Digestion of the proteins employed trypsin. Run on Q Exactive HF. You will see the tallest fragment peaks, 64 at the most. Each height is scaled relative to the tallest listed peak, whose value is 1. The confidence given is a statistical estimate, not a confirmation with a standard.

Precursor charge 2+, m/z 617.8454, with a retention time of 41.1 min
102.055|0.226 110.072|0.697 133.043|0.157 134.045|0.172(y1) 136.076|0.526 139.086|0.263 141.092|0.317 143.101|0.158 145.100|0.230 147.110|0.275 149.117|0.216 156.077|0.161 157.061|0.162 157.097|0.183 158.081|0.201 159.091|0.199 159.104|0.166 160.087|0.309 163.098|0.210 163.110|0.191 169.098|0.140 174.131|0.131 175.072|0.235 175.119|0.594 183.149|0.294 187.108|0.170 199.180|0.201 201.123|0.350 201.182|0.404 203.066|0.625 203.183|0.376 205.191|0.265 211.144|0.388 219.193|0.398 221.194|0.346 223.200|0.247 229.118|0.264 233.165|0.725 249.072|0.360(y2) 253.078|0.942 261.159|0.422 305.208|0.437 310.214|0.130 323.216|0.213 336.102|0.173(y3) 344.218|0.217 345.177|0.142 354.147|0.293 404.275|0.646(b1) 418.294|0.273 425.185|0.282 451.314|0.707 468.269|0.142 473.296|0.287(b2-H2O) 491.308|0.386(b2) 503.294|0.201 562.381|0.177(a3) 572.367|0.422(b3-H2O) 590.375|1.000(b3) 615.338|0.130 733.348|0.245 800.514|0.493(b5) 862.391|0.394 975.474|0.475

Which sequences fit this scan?
(+304.21)-VSVPIVSDD (0.99)